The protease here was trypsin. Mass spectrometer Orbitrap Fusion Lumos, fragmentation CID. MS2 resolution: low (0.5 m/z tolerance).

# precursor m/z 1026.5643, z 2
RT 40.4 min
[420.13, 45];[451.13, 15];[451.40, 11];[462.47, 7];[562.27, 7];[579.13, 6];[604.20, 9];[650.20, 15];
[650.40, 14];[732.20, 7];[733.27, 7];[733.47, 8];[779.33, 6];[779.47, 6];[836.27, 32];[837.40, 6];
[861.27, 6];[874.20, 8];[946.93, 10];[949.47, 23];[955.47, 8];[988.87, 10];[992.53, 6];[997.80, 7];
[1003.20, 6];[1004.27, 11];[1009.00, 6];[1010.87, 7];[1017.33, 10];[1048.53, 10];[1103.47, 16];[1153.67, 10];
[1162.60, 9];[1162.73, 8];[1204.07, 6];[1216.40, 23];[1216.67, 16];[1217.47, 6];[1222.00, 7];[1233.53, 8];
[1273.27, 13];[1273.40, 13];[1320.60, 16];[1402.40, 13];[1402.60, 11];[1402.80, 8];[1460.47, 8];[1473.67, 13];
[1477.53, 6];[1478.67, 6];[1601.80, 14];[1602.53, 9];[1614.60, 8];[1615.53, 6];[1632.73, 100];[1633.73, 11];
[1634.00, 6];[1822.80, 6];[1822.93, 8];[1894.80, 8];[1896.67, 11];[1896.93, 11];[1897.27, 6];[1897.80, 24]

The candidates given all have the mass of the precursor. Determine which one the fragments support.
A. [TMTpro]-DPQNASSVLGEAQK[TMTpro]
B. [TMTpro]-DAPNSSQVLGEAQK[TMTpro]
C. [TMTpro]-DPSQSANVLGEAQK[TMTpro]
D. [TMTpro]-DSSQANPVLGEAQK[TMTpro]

Answer: C

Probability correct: 99%
Peaks accounted for: 451.13 y1; 579.13 y2; 650.20 y3; 779.47 y4; 836.27 y5; 949.47 y6; 1048.53 y7; 1162.60 y8; 1233.53 y9; 1320.60 y10; 1632.73 y13; 420.13 b1; 604.20 b3; 732.20 b4; 1004.27 b7; 1103.47 b8; 1216.40 b9; 1273.40 b10; 1402.40 b11; 1473.67 b12; 1601.80 b13; 562.27 y2-17; 1017.33 prec-18^2; 837.40 y5 M+1; 1633.73 y13 M+1